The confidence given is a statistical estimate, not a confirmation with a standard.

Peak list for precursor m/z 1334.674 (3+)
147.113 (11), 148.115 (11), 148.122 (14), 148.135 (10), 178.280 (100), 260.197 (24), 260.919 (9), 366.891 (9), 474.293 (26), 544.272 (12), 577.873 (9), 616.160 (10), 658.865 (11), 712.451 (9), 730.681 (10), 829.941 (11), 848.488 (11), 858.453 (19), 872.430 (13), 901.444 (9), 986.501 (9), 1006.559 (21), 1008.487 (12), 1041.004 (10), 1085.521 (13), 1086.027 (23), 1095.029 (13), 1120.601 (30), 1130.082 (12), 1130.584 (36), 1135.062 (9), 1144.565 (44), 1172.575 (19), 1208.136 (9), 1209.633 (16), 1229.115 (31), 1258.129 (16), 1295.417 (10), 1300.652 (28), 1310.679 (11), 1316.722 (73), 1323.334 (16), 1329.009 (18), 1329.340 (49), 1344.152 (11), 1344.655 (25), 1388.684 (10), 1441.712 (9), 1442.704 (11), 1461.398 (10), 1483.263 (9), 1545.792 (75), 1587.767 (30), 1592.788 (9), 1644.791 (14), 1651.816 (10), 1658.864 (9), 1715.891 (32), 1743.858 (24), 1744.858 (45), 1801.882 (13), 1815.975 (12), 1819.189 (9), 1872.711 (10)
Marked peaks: 147.113: y1+ +K, 260.197: y2+ +L, 474.293: y4+ +DV, 848.488: y7+ +NFI, 1006.559: y9+ +GT, 1120.601: y10+ +N, 1316.722: y12+ +PV, 658.865: y12++, 1545.792: y15+ +GGD, 1658.864: y16+ +I, 829.941: y16++, 1715.891: y17+ +G, 858.453: y17++, 1130.082: y23++, 1208.136: y25++ +GV, 1300.652: b12+, 1587.767: b15+ +SEA, 1644.791: b16+ +G, 1743.858: b17+ +V, 872.430: b17++, 1008.487: b20++ +GQS, 1172.575: b24++, 1229.115: b25++ +I, 1441.712: b30++, 1085.521: b22-H2O++, 1086.027: b22-NH3++, 1135.062: b23-H2O++, 1329.009: parent-NH3+++, 1329.340: parent-NH3+++ isotope, 1744.858: b17+ isotope
Matches: {"SGTLTYEAVHQLSEAGVGQSTAVGIGGDPVNGTNFIDVLK": "90%"}
Explained intensity: 57%
Bond coverage: 15 of 39
Protein match: Succinate--CoA ligase [ADP-forming] subunit alpha (sucD, P80865)
Residues: 154-193
Organism: Bacillus subtilis
Measured neutral mass: 4001.000 Da

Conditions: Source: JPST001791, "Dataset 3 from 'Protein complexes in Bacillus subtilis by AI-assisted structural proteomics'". The sample is from Bacillus subtilis subsp. subtilis str. 168. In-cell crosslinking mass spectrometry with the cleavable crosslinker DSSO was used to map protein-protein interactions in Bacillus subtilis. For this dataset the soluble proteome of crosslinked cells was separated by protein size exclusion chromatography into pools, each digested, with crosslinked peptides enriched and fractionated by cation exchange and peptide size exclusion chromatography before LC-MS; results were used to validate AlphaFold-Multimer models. Sample conditions: strain: 168; material: cells, soluble proteome; treatment: in-cell crosslinking with DSSO; extract: crosslinked peptides enriched by cation exchange and size exclusion chromatography. Proteolytic enzyme: trypsin. The experiment used Orbitrap Fusion Lumos as its mass spectrometer.